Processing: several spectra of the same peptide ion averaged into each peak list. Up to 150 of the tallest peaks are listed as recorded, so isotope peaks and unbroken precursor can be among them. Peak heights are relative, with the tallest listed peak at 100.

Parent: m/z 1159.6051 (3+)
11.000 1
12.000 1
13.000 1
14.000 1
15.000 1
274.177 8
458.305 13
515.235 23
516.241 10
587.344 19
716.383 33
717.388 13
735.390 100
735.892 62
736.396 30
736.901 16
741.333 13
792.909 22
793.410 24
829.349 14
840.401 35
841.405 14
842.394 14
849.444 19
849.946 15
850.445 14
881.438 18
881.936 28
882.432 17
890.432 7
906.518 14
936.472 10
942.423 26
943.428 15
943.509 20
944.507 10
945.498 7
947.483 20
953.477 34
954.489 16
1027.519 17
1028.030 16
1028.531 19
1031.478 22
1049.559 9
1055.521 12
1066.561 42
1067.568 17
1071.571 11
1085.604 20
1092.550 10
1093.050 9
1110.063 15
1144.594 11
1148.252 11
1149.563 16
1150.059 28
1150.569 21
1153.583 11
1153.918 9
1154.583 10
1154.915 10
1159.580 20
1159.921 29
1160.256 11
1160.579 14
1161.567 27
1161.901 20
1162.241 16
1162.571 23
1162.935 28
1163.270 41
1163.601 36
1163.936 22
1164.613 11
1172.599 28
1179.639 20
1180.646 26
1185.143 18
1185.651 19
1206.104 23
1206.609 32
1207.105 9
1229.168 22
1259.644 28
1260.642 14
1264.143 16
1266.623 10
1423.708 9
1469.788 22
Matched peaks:
ion	m/z
y4	458.305
y5 +E	587.344
y6 +E	716.383
y8 +NI	943.509
y9 +Q	1071.571
y10 +T	1172.599
y11 +S	1259.644
y13 +PI	1469.788
y13²⁺	735.390
y14²⁺ +D	792.909
y15²⁺ +L	849.444
y19²⁺	1027.519
y21²⁺ +DE	1149.563
y22²⁺ +L	1206.104
b5	515.235
b7 +PE	741.333
b8 +V	840.401
b9 +L	953.477
b10 +L	1066.561
b11 +L	1179.639
b13 +DE	1423.708
b9-NH3	936.472
precursor-H2O³⁺	1153.583
precursor³⁺	1159.580
b5 isotope	516.241
y6 isotope	717.388
y13²⁺ isotope	735.892
y13²⁺ 2nd isotope	736.396
y13²⁺ 3rd isotope	736.901
y14²⁺ isotope	793.410
b8 isotope	841.405
b8 2nd isotope	842.394
y15²⁺ isotope	849.946
y15²⁺ 2nd isotope	850.445
y8 isotope	944.507
y8 2nd isotope	945.498
b9 isotope	954.489
y19²⁺ isotope	1028.030
y19²⁺ 2nd isotope	1028.531
b10 isotope	1067.568
y21²⁺ isotope	1150.059
y21²⁺ 2nd isotope	1150.569
precursor-H2O³⁺ isotope	1153.918
precursor³⁺ isotope	1159.921
precursor³⁺ 2nd isotope	1160.256
precursor³⁺ 3rd isotope	1160.579
b11 isotope	1180.646
y22²⁺ isotope	1206.609
y22²⁺ 2nd isotope	1207.105
y11 isotope	1260.642
Top hit: TLANDPEVLLLDEPTSALDPISTQNIEEAIVR
How sure: 99%
Modified residues: none; Monoisotopic mass: 3475.7934 Da; Matched intensity: 64%; Bond coverage: 17 of 31; Residues whose order the peaks leave open: T1-D5, P6-E7, D12-E13, P14-A17, P20-I21, N25-I26, A29-R32

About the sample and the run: Sample from Zea mays. Ions fragmented via CID.